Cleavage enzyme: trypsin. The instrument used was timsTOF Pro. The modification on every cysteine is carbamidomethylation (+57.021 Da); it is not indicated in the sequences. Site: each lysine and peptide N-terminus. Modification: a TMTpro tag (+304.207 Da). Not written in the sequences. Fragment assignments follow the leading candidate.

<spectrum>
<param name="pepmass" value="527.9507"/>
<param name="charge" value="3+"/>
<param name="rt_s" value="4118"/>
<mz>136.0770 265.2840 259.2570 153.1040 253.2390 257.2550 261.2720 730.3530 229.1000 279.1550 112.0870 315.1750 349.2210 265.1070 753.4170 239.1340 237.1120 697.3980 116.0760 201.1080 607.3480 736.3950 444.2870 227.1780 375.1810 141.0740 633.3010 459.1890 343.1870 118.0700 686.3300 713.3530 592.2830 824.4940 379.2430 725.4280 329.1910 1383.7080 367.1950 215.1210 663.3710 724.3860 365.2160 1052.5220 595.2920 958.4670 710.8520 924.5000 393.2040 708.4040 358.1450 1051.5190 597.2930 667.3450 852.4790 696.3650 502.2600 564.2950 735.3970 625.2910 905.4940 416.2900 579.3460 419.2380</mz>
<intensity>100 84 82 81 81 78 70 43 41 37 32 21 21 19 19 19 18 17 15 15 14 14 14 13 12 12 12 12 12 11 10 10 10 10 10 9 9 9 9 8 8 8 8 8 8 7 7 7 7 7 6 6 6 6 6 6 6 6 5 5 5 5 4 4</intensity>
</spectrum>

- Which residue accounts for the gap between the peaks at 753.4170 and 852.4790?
  The distance between the peaks is 99.0620, which fits the residue mass of valine (V), 99.0684.

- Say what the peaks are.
  502.26 [y4]; 633.30 [y5 +M]; 730.35 [y6 +P]; 958.47 [y8 +EV]; 753.42 [b3 +RYE]; 852.48 [b4 +V]; 607.35 [b2-NH3]; 736.40 [b3-NH3]; 725.43 [a3]; 824.49 [a4]; 112.09 [R-NH3 immonium]; 136.08 [Y immonium]

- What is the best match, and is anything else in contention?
  RYEVPMETPR
Probability: 99%
Competing matches: nothing close

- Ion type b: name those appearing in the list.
  b3 and b4.

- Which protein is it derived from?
  Lysosomal alpha-glucosidase (A0A8C2QK49), residues 186 to 195; it is shared, with other genes numbering 1.

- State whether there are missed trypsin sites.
  Missed sites: 1, after R1.